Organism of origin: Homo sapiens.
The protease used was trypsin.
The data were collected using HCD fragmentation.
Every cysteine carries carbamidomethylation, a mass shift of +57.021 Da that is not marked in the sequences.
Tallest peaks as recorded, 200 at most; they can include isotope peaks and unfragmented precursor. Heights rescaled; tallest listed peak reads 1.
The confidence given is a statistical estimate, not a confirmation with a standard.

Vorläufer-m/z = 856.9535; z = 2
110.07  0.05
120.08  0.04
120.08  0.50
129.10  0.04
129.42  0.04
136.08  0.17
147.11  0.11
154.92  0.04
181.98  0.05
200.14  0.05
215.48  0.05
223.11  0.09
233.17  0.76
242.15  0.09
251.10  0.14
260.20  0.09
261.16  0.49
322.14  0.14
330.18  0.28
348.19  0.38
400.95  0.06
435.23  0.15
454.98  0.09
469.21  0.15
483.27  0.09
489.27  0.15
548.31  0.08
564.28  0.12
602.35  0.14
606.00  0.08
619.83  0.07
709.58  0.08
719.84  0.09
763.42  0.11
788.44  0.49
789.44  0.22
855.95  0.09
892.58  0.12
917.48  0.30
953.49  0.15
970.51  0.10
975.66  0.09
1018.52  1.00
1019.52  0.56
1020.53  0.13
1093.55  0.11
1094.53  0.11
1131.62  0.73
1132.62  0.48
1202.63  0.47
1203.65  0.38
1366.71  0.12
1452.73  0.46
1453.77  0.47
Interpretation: LFSYAITEWLNDIK
Probability correct: 99%
Mods: none
Error: +6.0 ppm
Matched intensity: 76%
Cleavages seen: 11 of 13
Protein: Autophagy-related protein 2 homolog B (ATG2B, Q96BY7)
Protein's organism: Homo sapiens
Measured neutral mass: 1711.892 Da
Order taken from the database: L1-F2, N11-D12
Annotated peaks: Imm-F = 120.08, y1-H2O = 129.10, Imm-Y = 136.08, y1 = 147.11, internal SY-CO = 223.11, a2 = 233.17, internal SY = 251.10, y2 = 260.20, b2 = 261.16, internal SYA = 322.14, b3-H2O = 330.18, b3 = 348.19, internal SYAI = 435.23, internal FSYA = 469.21, y4 = 489.27, b5-H2O = 564.28, y5 = 602.35, y6 = 788.44, y6 isotope = 789.44, y7 = 917.48, y8 = 1018.52, y8 isotope = 1019.52, y8 2nd isotope = 1020.53, b9-H2O = 1093.55, y9 = 1131.62, y9 isotope = 1132.62, y10 = 1202.63, y12 = 1452.73